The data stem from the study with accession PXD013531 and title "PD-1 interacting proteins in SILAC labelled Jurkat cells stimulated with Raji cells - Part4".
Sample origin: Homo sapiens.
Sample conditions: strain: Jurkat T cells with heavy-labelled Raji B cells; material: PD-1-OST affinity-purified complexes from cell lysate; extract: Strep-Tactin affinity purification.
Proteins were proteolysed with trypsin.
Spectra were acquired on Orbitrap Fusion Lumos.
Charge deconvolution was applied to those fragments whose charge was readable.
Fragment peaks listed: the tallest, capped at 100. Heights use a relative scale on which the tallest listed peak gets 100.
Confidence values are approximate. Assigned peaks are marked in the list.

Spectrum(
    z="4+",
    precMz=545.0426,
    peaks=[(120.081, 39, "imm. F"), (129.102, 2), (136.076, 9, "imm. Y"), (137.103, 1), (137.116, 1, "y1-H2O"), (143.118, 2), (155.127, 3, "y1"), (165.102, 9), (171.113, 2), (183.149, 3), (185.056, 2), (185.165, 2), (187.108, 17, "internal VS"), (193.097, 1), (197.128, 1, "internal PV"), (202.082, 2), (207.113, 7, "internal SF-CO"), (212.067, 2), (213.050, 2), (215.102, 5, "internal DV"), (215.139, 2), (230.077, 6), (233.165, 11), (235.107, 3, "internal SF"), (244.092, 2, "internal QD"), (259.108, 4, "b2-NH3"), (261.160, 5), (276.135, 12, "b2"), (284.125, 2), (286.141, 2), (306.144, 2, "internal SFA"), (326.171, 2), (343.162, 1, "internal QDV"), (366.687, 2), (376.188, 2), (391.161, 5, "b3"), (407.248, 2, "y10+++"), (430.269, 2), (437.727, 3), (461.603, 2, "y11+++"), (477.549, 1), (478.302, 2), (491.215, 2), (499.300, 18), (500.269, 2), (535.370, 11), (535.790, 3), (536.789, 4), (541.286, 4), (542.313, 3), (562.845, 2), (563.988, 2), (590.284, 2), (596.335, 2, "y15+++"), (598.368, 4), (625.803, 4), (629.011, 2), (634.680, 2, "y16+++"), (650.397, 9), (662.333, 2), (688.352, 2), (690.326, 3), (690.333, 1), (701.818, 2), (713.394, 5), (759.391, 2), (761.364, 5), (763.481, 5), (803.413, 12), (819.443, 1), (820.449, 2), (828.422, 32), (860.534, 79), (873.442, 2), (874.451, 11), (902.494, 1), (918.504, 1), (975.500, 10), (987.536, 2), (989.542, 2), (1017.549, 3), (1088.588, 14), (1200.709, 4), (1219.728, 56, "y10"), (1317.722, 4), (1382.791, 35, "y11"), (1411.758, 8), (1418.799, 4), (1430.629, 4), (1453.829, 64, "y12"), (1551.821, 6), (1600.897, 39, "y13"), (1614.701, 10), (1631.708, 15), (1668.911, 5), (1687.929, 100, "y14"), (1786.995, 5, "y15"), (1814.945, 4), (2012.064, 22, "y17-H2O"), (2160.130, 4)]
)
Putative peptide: FQDVSFAYPNR[Label:13C(6)15N(4)]PDR[Label:13C(6)15N(4)]PVLK[Label:13C(6)15N(2)]
How sure: 80%
Other contenders: something unlisted - 20%